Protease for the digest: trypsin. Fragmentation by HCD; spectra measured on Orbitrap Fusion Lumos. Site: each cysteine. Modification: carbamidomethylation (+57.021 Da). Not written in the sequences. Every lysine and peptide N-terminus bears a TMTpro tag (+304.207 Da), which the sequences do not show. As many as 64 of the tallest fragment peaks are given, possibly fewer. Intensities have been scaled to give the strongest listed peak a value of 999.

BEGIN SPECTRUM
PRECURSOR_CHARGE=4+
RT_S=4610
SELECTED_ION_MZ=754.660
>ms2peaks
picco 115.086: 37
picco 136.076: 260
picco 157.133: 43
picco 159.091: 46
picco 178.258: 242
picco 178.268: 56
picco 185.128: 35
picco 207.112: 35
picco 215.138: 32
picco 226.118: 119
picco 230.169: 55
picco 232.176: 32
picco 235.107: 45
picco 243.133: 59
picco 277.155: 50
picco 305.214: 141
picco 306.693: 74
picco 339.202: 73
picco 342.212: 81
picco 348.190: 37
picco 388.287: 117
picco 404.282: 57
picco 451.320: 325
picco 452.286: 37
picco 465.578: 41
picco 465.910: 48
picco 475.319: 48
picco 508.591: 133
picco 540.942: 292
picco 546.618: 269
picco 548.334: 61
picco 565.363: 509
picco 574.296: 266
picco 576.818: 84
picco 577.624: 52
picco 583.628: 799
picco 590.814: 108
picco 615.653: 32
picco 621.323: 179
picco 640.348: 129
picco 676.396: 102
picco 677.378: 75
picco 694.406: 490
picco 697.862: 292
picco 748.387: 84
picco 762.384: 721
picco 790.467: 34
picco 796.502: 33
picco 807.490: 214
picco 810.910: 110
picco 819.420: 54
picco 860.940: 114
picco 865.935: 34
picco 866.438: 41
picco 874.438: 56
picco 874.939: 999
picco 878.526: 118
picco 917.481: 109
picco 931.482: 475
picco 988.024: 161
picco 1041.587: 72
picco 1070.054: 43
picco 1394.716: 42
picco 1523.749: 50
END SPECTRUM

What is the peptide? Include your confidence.
  VAHALCSHVDEPQLLYAIENK 0.99

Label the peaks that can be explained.
136.076 = Y immonium; 157.133 = internal AL-CO; 185.128 = internal AL; 207.112 = internal YA-CO; 215.138 = internal IE-CO; 226.118 = internal PQ; 235.107 = internal YA; 243.133 = internal IE; 277.155 = internal LY; 305.214 = whole tag; 306.693 = b3++; 339.202 = internal PQL; 342.212 = b4++; 348.190 = internal LYA; 404.282 = b1+; 451.320 = y1+; 452.286 = internal PQLL; 465.578 = b10+++; 465.910 = b10+++ M+1; 475.319 = b2+; 508.591 = b11+++; 540.942 = b12+++; 548.334 = y2-NH3+; 565.363 = y2+; 583.628 = b13+++; 590.814 = b8++; 621.323 = b14+++; 640.348 = b9++; 676.396 = y3-H2O+; 677.378 = y3-NH3+; 694.406 = y3+; 697.862 = b10++; 762.384 = b11++; 790.467 = y4-NH3+; 796.502 = b5+; 807.490 = y4+; 810.910 = b12++; 865.935 = b13-H2O++; 866.438 = b13-H2O++ M+1; 874.939 = b13++; 878.526 = y5+; 931.482 = b14++; 988.024 = b15++; 1041.587 = y6+; 1394.716 = b10+; 1523.749 = b11+

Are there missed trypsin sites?
It has none.

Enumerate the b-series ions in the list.
b1, b2, b3, b4, b5, b8, b9, b10, b11, b12, b13, b14 and b15.